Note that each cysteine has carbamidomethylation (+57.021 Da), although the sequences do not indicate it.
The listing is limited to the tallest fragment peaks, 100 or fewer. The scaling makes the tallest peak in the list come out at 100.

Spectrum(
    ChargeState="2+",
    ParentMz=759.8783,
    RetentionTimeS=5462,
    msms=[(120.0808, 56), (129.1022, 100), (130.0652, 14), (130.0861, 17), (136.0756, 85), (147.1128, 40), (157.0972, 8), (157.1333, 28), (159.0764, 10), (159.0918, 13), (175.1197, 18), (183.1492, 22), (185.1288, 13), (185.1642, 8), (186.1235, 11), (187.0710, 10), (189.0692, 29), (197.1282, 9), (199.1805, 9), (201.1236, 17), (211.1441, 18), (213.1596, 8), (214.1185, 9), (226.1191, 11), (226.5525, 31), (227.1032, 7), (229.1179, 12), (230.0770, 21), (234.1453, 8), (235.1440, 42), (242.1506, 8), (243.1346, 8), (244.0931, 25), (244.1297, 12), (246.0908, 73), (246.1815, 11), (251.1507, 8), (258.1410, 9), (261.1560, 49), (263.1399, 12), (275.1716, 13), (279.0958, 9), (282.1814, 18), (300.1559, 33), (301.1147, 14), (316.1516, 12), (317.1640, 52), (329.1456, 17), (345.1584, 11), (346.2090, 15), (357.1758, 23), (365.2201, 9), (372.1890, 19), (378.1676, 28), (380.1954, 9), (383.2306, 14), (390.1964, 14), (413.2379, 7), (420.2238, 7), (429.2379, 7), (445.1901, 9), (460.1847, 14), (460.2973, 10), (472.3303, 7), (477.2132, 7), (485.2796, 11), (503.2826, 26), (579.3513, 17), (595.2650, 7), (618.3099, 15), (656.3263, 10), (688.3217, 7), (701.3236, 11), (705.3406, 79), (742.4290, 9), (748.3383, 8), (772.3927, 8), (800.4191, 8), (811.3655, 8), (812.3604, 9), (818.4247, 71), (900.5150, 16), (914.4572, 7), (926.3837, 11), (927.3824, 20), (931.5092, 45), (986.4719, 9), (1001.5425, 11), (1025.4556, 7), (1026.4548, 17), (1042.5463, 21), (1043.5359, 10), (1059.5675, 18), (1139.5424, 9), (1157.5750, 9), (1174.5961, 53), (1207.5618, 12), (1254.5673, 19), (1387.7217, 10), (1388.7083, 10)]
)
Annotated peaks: y1 +K 147.11; y2 +N 261.16; y3 +E 390.20; y4 +L 503.28; y5 +D 618.31; y6 +S 705.34; y7 +I 818.42; y8 +L 931.51; y9 +Q 1059.57; y10 +D 1174.60; b2 +MG 189.07; b3 +G 246.09; b4 +V 345.16; b5 +D 460.18; b7 +QL 701.32; y1-H2O 129.10; y1-NH3 130.09; y2-NH3 244.13; y3-H2O 372.19; y6-NH3 688.32; y7-H2O 800.42; y9-NH3 1042.55; y10-NH3 1157.58; a4 317.16; int GGV 214.12; int ISD 316.15; int GGVD 329.15; int DQL 357.18; int SDLE 445.19
Top hit: MGGVDQLISDLENK
Probability: 40%
Not ruled out: MGGVDQIISDIENK (40%); MGGVDQLISDIENK (15%)
I/L variants: identical fragment masses.
Apparently also in the isolation window: VYDLVDFDEWSK, charge 2, m/z 758.35; its peaks: y2 234.15; b2 263.14; b3 378.17; y3 420.22; y6 811.37; y7 926.38; y8 1025.46

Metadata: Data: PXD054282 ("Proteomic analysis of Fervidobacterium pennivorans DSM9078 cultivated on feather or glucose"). Sample from Fervidobacterium pennivorans DSM 9078. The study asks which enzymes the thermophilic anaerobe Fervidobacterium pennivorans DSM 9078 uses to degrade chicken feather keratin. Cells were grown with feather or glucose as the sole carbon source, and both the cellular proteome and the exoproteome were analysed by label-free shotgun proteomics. The sample: strain: DSM 9078; genome: CP003260. Cleavage enzyme: trypsin. The mass spectrometer was Orbitrap Exploris 480.